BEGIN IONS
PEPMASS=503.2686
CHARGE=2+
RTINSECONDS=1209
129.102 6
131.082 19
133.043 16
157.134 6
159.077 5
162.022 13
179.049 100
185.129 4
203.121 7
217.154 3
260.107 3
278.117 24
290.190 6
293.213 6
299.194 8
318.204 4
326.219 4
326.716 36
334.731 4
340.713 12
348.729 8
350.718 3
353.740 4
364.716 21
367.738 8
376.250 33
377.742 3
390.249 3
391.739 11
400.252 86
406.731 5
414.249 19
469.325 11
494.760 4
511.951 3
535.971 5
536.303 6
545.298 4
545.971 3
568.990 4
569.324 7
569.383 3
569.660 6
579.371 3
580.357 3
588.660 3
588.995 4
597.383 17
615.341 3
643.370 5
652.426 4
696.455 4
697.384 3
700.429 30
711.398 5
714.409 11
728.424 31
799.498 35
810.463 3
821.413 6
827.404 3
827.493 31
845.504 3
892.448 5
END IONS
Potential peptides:
* LARKQMVC[+57.0215] - confident, 99%
Mods: carbamidomethylation on C8
Precursor mass error: -3.3 ppm
Intensity explained: 52%
Bond coverage: 6 of 7
Protein match: 40S ribosomal protein S24 (LOC113494829, A0A7E5VLP1)
Residues: 19-26
Termini: one end was not made by the enzyme
Residues whose order the peaks leave open: R3-K4
Peak annotations: [(179.049, "y1"), (278.117, "y2"), (821.413, "y6"), (892.448, "y7"), (185.129, "b2"), (469.325, "b4"), (597.383, "b5"), (299.194, "b5++"), (728.424, "b6"), (364.716, "b6++"), (827.493, "b7"), (414.249, "b7++"), (260.107, "y2-H2O"), (579.371, "b5-H2O"), (580.357, "b5-NH3"), (290.190, "b5-H2O++"), (711.398, "b6-NH3"), (810.463, "b7-NH3"), (157.134, "a2"), (700.429, "a6"), (799.498, "a7"), (494.760, "precursor-NH3++"), (133.043, "immonium C(cam)")]

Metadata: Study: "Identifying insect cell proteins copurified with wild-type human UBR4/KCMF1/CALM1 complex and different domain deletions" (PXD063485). The origin of the sample is Trichoplusia ni. Enzyme: Asp-N. MS instrument: Orbitrap Exploris 480 | fragmentation: HCD.